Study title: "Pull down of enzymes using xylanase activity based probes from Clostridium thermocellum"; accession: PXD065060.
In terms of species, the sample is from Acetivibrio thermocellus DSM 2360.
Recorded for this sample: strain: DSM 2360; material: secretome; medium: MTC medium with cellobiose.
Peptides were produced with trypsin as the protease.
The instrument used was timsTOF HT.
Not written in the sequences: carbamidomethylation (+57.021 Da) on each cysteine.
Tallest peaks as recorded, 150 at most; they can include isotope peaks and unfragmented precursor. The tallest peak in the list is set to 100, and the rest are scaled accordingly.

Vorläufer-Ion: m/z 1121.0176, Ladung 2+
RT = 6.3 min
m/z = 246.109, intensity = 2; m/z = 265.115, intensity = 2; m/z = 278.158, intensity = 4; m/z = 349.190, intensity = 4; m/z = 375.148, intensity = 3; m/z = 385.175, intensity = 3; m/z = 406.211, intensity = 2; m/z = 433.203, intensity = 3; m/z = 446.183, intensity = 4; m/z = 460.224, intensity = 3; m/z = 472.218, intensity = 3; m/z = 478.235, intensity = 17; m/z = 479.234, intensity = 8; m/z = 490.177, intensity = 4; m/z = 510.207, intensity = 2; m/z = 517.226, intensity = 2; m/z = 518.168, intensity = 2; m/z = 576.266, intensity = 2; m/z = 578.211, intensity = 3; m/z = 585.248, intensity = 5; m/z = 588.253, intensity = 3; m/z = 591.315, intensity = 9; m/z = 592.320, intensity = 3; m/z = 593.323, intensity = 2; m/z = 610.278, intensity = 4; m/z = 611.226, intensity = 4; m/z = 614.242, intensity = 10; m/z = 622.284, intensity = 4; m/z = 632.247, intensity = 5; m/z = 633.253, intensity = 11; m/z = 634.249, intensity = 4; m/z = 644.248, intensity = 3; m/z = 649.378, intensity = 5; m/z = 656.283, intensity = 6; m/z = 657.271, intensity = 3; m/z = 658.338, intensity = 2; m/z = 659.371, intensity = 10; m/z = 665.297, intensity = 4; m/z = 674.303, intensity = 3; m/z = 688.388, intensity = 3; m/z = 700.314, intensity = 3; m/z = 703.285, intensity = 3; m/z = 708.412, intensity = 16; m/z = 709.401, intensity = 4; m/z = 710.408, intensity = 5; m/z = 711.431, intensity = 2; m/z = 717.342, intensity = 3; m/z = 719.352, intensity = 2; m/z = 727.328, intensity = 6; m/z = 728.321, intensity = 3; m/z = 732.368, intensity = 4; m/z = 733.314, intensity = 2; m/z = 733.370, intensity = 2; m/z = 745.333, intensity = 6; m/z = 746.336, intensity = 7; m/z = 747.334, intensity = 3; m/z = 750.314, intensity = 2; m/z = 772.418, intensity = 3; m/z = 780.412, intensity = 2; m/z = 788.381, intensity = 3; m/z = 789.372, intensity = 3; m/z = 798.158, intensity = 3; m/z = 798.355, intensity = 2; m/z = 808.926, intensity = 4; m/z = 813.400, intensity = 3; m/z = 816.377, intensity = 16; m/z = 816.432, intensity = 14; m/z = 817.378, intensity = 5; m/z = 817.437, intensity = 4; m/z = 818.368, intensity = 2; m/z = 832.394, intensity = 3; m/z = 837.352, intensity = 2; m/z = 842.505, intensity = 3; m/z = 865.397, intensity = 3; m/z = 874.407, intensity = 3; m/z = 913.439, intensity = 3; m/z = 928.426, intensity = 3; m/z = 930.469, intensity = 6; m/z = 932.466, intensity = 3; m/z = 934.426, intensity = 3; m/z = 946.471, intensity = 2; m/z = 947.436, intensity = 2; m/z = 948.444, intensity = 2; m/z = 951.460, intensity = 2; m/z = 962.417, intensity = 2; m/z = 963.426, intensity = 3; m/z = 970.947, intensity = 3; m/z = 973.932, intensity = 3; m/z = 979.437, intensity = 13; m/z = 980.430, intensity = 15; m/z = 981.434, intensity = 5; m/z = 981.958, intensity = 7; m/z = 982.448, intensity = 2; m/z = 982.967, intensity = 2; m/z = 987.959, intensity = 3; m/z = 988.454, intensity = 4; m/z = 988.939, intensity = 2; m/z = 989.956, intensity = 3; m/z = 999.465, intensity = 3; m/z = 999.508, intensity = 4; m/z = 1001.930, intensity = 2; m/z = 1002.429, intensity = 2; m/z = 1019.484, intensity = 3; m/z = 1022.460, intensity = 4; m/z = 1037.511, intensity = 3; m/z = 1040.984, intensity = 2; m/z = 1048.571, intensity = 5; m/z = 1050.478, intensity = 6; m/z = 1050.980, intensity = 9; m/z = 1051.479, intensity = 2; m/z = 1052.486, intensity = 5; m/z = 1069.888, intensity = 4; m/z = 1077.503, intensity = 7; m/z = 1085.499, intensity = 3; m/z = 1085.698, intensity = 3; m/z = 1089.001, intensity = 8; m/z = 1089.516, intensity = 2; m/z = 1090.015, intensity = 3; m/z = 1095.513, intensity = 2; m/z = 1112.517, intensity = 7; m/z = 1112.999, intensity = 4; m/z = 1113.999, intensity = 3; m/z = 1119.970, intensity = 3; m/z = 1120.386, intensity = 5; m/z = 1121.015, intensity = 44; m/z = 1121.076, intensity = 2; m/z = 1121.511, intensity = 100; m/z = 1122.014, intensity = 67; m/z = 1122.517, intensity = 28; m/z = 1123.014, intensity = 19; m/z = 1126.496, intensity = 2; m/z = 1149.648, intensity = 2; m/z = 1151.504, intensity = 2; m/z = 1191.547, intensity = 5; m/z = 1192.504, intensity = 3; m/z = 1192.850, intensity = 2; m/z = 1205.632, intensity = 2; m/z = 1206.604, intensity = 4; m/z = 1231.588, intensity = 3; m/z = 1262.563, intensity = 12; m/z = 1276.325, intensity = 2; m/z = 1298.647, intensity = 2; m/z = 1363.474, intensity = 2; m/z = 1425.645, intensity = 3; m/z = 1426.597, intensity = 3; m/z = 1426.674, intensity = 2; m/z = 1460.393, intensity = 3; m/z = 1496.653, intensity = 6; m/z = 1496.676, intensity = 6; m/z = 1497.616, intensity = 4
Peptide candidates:
* AATGSEDIAYANM[+15.9949]NPQIEAMK (confident)
Formula: C93H149N25O35S2
Bonds covered: 16 of 20
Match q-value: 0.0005
Protein match: Beta-xylanase (Cthe_0912, A3DDW7)
Residues: 1012-1032
Organism: Acetivibrio thermocellus
Peptide ends: one end was not made by the enzyme
Assignments:
m/z 246.109: int(TGS)
m/z 278.158: y2
m/z 349.190: y3
m/z 460.224: y4-H2O
m/z 478.235: y4
m/z 517.226: b6
m/z 591.315: y5
m/z 592.320: y5 isotope
m/z 593.323: y5 2nd isotope
m/z 614.242: b7-H2O
m/z 632.247: b7
m/z 717.342: a8
m/z 727.328: b8-H2O
m/z 745.333: b8
m/z 788.381: a9
m/z 798.355: b9-H2O
m/z 816.377: b9
m/z 816.432: y7
m/z 817.378: b9 isotope
m/z 817.437: y7 isotope
m/z 913.439: y8-NH3
m/z 930.469: y8
m/z 962.417: y17-NH3 2+
m/z 970.947: y17 2+
m/z 979.437: b10
m/z 999.465: y18 2+
m/z 1040.984: y19-H2O 2+
m/z 1050.478: b11
m/z 1051.479: b11 isotope
m/z 1077.503: y9
m/z 1085.499: y20 2+
m/z 1112.517: prec-NH3 2+
m/z 1121.015: prec 2+
m/z 1121.511: prec 2+ isotope
m/z 1122.014: prec 2+ 2nd isotope
m/z 1122.517: prec 2+ 3rd isotope
m/z 1191.547: y10
m/z 1262.563: y11
m/z 1425.645: y12
m/z 1496.676: y13